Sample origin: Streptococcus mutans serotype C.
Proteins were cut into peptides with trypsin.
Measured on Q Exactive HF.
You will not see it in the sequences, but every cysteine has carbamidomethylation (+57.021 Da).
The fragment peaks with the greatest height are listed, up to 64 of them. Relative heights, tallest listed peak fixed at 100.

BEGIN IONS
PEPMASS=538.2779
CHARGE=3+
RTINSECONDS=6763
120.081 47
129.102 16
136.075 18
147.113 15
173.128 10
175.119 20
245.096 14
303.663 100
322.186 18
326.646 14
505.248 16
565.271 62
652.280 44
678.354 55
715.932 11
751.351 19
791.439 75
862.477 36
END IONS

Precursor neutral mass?
From (m/z − 1.00728) × 3 we get 1611.812 Da.

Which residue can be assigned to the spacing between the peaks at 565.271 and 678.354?
The step is 113.083; leucine or isoleucine (L/I) has residue mass 113.084 and matches it.

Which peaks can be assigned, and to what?
| m/z | ion |
|---|---|
| 175.119 | y1 +R |
| 322.186 | y2 +F |
| 565.271 | y4 +NE |
| 678.354 | y5 +L |
| 791.439 | y6 +L |
| 862.477 | y7 +A |
| 505.248 | b4 |
| 652.280 | b5 +M(ox) |
| 751.351 | b6 +V |
| 245.096 | internal PM(ox) |
| 120.081 | imm(F) |

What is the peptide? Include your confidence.
IM(ox)FPM(ox)VALLNEFR
Conf.: 99%

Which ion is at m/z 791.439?
m/z: 791.439 | Ion: y6 | Description: the last 6 residues (LLNEFR), charge 1+

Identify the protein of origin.
Phosphoenolpyruvate-protein phosphotransferase (ptsI, P45595), residues 392 to 404.

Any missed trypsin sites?
None were missed.

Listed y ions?
y1, y2, y4, y5, y6 and y7.